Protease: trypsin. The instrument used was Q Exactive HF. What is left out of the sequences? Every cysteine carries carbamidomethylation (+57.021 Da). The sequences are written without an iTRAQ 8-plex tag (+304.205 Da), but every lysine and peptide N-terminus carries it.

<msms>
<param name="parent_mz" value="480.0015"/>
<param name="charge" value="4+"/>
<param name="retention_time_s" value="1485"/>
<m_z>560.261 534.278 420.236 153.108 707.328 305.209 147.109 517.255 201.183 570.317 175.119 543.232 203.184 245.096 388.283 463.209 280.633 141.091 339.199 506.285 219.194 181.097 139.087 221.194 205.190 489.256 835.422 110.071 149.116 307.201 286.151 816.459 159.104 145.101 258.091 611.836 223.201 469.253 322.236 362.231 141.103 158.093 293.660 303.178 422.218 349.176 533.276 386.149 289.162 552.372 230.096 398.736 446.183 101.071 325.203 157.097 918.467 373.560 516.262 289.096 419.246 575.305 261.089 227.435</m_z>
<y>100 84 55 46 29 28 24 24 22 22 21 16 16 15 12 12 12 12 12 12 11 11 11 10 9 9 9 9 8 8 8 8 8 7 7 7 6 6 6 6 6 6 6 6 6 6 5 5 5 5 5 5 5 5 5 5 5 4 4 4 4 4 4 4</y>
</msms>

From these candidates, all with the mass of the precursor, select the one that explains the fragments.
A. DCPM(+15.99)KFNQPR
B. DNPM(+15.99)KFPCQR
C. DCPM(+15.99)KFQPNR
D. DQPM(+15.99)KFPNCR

Answer B: DNPM(+15.99)KFPCQR. Matched b and y ions per candidate: 2 for A, 9 for B, 3 for C and 2 for D.

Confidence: high, 99%
What each peak is:
101.071 Q immonium
158.093 y1-NH3
175.119 y1
230.096 internal-PC-CO
245.096 internal-PM(+15.99)
258.091 internal-PC
280.633 y4^2+
286.151 y2-NH3
289.096 internal-CQ
303.178 y2
386.149 internal-PCQ
420.236 b1
446.183 y3-NH3
463.209 y3
506.285 a2
517.255 b2-NH3
534.278 b2
543.232 y4-NH3
560.261 y4
570.317 y6^2+
707.328 y5